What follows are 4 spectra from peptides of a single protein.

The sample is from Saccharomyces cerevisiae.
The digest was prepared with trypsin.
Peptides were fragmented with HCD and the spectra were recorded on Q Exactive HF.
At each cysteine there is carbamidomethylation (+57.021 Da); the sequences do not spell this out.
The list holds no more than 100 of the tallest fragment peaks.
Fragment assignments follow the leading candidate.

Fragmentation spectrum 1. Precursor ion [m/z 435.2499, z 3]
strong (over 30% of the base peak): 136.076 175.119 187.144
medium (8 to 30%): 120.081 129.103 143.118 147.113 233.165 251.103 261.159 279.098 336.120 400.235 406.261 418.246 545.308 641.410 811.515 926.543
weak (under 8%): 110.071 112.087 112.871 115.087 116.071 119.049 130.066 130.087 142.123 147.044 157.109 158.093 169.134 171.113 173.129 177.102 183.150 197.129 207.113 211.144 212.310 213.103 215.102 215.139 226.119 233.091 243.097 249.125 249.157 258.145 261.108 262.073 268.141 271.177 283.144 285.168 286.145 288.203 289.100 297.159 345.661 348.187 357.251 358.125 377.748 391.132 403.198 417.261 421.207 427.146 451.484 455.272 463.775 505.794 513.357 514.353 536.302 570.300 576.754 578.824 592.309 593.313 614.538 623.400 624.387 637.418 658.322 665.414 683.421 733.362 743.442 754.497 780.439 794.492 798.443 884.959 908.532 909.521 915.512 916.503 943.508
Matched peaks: 147.113 y1, 357.251 y3, 641.410 y5, 754.497 y6, 377.748 y6++, 811.515 y7, 406.261 y7++, 926.543 y8, 463.775 y8++, 545.308 y9++, 215.139 b2, 129.103 y1-H2O, 130.087 y1-NH3, 624.387 y5-NH3, 794.492 y7-NH3, 908.532 y8-H2O, 909.521 y8-NH3, 536.302 y9-H2O++, 197.129 b2-H2O, 187.144 a2, 143.118 internal GI-CO, 171.113 internal GI, 183.150 internal PL-CO, 211.144 internal PL, 251.103 internal YD-CO, 279.098 internal YD, 285.168 internal QR, 336.120 internal YDG, 455.272 internal GIQR, 112.087 immonium R-NH3, 136.076 immonium Y
Potential peptides:
#1 TIYDGIQRPLK (very strong, 99%)

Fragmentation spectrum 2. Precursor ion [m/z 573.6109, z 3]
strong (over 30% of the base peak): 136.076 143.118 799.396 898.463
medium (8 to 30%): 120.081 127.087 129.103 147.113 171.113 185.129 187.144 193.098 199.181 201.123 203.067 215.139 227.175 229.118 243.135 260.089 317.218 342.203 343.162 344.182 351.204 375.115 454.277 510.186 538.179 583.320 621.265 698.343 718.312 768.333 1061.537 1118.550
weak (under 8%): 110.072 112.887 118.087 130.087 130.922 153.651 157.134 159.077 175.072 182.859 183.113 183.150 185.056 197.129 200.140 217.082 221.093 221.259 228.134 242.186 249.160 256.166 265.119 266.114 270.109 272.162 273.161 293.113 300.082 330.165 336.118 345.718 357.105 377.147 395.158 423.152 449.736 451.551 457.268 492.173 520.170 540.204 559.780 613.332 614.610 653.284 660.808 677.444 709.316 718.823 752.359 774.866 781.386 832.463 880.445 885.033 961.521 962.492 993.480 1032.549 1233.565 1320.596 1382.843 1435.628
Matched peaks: 147.113 y1, 317.218 y3, 454.277 y4, 583.320 y5, 698.343 y6, 799.396 y7, 898.463 y8, 449.736 y8++, 1061.537 y9, 1118.550 y10, 559.780 y10++, 1233.565 y11, 1320.596 y12, 660.808 y12++, 1435.628 y13, 718.312 y13++, 774.866 y14++, 171.113 b2, 129.103 y1-H2O, 130.087 y1-NH3, 242.186 y2-H2O, 781.386 y7-H2O, 880.445 y8-H2O, 709.316 y13-H2O++, 143.118 a2, 175.072 internal DS-CO, 183.113 internal VT-H2O, 185.056 internal DS-H2O, 193.098 internal GY-CO, 199.181 internal LI-CO, 201.123 internal VT, 203.067 internal DS, 217.082 internal TD, 221.093 internal GY, 227.175 internal LI, 229.118 internal ID, 260.089 internal SDG, 336.118 internal DGY, 342.203 internal LID, 375.115 internal DSDG, 423.152 internal SDGY, 110.072 immonium H, 136.076 immonium Y
Potential peptides:
#1 GLIDSDGYVTDEHGIK (very strong, 99%)

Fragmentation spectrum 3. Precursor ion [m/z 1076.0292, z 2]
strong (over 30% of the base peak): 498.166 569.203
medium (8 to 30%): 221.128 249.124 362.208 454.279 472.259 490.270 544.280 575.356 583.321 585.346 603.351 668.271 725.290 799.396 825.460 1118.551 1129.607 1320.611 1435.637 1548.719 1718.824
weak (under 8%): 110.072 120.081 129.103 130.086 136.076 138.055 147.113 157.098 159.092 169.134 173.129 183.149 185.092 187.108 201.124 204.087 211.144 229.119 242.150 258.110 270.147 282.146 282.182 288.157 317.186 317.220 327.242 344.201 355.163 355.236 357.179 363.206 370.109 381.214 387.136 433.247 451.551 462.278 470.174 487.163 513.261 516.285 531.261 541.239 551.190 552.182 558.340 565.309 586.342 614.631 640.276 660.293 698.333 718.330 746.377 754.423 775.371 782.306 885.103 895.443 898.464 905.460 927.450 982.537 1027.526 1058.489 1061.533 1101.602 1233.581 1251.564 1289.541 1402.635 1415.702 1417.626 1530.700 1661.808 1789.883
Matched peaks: 147.113 y1, 317.220 y3, 454.279 y4, 583.321 y5, 799.396 y7, 898.464 y8, 1061.533 y9, 1118.551 y10, 1233.581 y11, 1320.611 y12, 1435.637 y13, 718.330 y13++, 1548.719 y14, 1661.808 y15, 1718.824 y16, 1789.883 y17, 895.443 y17++, 249.124 b2, 362.208 b3, 433.247 b4, 490.270 b5, 603.351 b6, 129.103 y1-H2O, 130.086 y1-NH3, 565.309 y5-H2O, 1417.626 y13-H2O, 1530.700 y14-H2O, 344.201 b3-H2O, 472.259 b5-H2O, 585.346 b6-H2O, 221.128 a2, 575.356 a6, 242.150 internal LAG, 355.236 internal LAGL, 110.072 immonium H, 120.081 immonium F, 136.076 immonium Y
Potential peptides:
#1 TFLAGLIDSDGYVTDEHGIK (very strong, 99%)

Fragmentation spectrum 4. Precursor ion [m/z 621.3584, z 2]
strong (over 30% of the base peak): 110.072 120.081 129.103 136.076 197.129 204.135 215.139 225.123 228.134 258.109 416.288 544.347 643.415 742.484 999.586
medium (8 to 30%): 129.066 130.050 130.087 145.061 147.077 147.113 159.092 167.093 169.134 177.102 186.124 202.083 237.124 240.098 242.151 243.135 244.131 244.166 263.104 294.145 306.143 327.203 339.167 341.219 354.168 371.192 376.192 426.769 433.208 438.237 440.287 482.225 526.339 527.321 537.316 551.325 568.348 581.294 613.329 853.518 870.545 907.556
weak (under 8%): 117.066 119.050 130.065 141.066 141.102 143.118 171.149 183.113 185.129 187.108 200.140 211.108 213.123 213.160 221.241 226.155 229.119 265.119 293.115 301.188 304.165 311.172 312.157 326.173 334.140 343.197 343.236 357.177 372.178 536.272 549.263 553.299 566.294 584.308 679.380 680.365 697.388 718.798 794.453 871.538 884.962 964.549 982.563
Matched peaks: 147.113 y1, 204.135 y2, 416.288 y4, 544.347 y5, 643.415 y6, 742.484 y7, 870.545 y8, 999.586 y9, 243.135 b2, 372.178 b3, 129.103 y1-H2O, 130.087 y1-NH3, 186.124 y2-H2O, 187.108 y2-NH3, 527.321 y5-NH3, 853.518 y8-NH3, 982.563 y9-NH3, 225.123 b2-H2O, 354.168 b3-H2O, 482.225 b4-H2O, 581.294 b5-H2O, 680.365 b6-H2O, 215.139 a2, 200.140 internal QV-CO, 213.160 internal LV, 228.134 internal QV, 240.098 internal EQ-H2O, 242.151 internal QL, 258.109 internal EQ, 327.203 internal QVV, 339.167 internal EQV-H2O, 341.219 internal VQL, 357.177 internal EQV, 371.192 internal LEQ, 440.287 internal VVQL
Potential peptides:
#1 ELEQVVQLVGK (very strong, 99%)

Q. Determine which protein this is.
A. V-type proton ATPase catalytic subunit A (VMA1, P17255).

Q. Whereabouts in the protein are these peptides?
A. TIYDGIQRPLK (104-114), TFLAGLIDSDGYVTDEHGIK (600-619), GLIDSDGYVTDEHGIK (604-619), ELEQVVQLVGK (949-959).

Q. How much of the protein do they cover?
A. The covered part amounts to 42 of 1071 residues (4%).